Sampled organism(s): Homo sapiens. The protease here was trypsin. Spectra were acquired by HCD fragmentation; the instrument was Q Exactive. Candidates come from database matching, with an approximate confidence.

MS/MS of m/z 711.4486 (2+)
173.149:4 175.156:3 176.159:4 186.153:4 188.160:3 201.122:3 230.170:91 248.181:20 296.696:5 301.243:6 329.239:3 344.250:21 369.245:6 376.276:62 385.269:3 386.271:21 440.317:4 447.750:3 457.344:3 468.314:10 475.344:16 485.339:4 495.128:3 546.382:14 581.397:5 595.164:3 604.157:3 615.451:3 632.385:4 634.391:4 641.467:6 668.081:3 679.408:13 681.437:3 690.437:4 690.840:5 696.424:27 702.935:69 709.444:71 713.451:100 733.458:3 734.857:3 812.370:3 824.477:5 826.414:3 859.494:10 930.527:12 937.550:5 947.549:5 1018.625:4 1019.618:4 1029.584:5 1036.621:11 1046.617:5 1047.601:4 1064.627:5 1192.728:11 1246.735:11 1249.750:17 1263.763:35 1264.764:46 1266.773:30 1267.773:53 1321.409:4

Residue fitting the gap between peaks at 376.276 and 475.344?
The match is valine (V): gap 99.068, residue mass 99.068.

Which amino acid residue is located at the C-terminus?
K = lysine.

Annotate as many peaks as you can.
230.170 = whole tag, 376.276 = y1, 386.271 = b1, 457.344 = a2, 468.314 = b2-NH3, 475.344 = y2, 485.339 = b2, 546.382 = y3, 581.397 = b3-NH3, 696.424 = b4-NH3, 702.935 = precursor-NH3++, 709.444 = y4, 713.451 = b4, 824.477 = y5, 859.494 = b5-NH3, 930.527 = b6-NH3, 937.550 = y6, 947.549 = b6, 1018.625 = a7, 1029.584 = b7-NH3, 1036.621 = y7, 1046.617 = b7

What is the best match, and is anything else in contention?
[TMT6plex]-RVIDYAVK[TMT6plex] [99%]

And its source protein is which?
Electron transfer flavoprotein subunit beta (ETFB, P38117), residues 12 to 19.